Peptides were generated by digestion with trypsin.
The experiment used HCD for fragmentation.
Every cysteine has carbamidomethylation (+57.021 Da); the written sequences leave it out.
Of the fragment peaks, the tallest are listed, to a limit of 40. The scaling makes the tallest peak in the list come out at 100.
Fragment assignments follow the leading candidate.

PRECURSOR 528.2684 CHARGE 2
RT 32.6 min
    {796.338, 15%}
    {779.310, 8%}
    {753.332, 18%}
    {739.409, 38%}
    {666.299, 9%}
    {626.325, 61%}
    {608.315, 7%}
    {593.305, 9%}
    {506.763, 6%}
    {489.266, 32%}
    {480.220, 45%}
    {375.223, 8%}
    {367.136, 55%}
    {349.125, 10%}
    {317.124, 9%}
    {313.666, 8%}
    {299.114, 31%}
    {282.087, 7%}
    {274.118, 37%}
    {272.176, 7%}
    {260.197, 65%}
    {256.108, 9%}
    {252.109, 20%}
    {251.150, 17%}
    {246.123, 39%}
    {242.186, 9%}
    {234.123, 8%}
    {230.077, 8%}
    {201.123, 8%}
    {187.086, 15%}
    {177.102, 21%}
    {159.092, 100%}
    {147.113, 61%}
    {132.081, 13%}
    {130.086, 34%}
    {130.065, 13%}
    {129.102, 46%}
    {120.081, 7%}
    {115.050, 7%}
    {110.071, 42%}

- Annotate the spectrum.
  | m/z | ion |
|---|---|
| 147.11 | y1 |
| 260.20 | y2 |
| 375.22 | y3 |
| 489.27 | y4 |
| 626.33 | y5 |
| 313.67 | y5^2 |
| 739.41 | y6 |
| 317.12 | b2 |
| 796.34 | b6 |
| 129.10 | y1-H2O |
| 130.09 | y1-NH3 |
| 242.19 | y2-H2O |
| 608.32 | y5-H2O |
| 299.11 | b2-H2O |
| 779.31 | b6-NH3 |
| 230.08 | internal-ND |
| 251.15 | internal-LH |
| 252.11 | internal-HN |
| 367.14 | internal-HND |
| 480.22 | internal-LHND |
| 110.07 | imm(H) |
| 159.09 | imm(W) |

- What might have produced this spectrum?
  [Carbamyl]-SWLHNDLK [very strong, 99%]

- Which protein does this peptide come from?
  NADH-ubiquinone oxidoreductase 75 kDa subunit, mitochondrial (NDUFS1, P28331), residues 421 to 428.